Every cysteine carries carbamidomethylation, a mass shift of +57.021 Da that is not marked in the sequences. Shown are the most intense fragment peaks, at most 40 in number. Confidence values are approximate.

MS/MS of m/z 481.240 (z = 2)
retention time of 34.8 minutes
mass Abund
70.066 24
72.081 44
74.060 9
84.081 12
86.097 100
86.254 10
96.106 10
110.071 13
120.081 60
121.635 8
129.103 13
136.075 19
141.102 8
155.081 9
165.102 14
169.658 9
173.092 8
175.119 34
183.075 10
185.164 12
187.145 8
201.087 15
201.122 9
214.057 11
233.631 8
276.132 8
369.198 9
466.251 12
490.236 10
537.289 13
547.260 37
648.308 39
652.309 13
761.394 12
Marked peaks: {"y1": 175.12, "y3": 490.24, "y4": 547.26, "y5": 648.31, "y6": 761.39, "b2": 201.09, "b2-H2O": 183.08, "a2": 173.09, "imm. T": 74.06, "imm. L/I": 86.10}
Interpretation: EALTGWER
Match confidence: firm
Other candidates: nothing close
Mods: none
Elemental formula: C42H64N12O14
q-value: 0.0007
From protein: J domain-containing protein (ASPBRDRAFT_33243, A0A1L9UAE6)
Protein positions: 302-309
Organism: Aspergillus brasiliensis
Measured neutral mass: 960.465 Da

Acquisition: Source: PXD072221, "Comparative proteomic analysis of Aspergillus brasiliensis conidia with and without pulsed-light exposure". Material from Aspergillus brasiliensis CBS 101740 was analysed. Digest: trypsin. Acquisition was done on Q Exactive HF.